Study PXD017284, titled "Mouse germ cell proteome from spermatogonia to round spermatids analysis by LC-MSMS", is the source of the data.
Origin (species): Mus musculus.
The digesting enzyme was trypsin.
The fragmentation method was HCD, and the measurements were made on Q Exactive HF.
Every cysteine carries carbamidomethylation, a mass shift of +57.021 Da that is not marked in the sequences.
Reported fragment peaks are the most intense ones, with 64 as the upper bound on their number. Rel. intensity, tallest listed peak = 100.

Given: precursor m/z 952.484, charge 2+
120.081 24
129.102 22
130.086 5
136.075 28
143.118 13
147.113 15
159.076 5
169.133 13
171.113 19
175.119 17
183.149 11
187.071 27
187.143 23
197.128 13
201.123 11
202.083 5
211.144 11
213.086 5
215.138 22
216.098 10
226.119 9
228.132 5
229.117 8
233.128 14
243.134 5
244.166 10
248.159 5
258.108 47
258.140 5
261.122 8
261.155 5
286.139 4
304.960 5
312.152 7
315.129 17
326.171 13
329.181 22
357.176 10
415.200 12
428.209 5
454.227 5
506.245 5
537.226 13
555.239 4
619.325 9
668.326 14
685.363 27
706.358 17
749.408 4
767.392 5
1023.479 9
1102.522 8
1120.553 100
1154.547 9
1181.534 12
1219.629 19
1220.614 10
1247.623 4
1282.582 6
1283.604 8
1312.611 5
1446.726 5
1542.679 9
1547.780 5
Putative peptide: GEAVTNLVPSMVSLEETK (confident)
Formula: C81H138N20O30S; Calculated mass: 1902.9608 Da; Explained intensity: 46%; Bond coverage: 11 of 17; Species: Mus musculus; Order not shown by the fragments: G1-E2, N6-L7, P9-V12
Peaks accounted for: 147.113 y1, 248.159 y2, 506.245 y4, 619.325 y5, 706.358 y6, 1120.553 y10, 1219.629 y11, 1446.726 y13, 1547.780 y14, 187.071 b2, 258.108 b3, 357.176 b4, 685.363 b7, 129.102 y1-H2O, 130.086 y1-NH3, 555.239 b6-NH3, 668.326 b7-NH3, 767.392 b8-NH3, 159.076 a2, 329.181 a4, 415.200 VPSM internal